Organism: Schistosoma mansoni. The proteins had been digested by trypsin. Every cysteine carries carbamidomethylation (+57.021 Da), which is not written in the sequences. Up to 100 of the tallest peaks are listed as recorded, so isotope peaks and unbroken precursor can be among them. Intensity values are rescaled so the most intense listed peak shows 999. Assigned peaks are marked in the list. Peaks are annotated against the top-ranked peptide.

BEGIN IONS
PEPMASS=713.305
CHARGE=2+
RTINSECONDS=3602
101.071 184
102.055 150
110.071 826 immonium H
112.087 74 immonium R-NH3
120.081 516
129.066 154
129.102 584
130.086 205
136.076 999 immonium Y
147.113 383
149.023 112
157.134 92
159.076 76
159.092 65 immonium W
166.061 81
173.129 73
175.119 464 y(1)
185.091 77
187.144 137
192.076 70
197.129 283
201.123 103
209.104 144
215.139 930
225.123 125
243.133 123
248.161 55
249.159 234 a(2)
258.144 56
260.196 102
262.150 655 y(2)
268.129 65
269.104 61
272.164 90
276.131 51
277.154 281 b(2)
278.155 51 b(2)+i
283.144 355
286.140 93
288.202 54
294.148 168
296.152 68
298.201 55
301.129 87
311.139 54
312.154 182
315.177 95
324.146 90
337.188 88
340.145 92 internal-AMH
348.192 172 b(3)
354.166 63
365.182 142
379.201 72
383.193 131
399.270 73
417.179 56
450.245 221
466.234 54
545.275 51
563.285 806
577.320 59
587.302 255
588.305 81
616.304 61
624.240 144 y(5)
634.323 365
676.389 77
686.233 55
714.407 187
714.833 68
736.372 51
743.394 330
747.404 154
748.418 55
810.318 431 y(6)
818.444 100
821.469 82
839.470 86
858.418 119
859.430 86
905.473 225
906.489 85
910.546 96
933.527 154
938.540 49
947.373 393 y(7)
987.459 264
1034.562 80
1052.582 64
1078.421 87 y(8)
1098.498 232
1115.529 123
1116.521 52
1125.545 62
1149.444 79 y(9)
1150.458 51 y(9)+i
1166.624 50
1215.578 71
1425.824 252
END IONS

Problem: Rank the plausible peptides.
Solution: IYAMHWCSDSR (0.99)

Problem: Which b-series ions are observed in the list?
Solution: b2 and b3.

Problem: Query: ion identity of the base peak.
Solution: The peak at m/z 136.076 comes from immonium Y, that is, the immonium ion of tyrosine.

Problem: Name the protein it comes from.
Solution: Guanine nucleotide-binding protein subunit beta (G4VA12), residues 58 to 68.

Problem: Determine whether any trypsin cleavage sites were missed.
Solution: Missed sites: 0.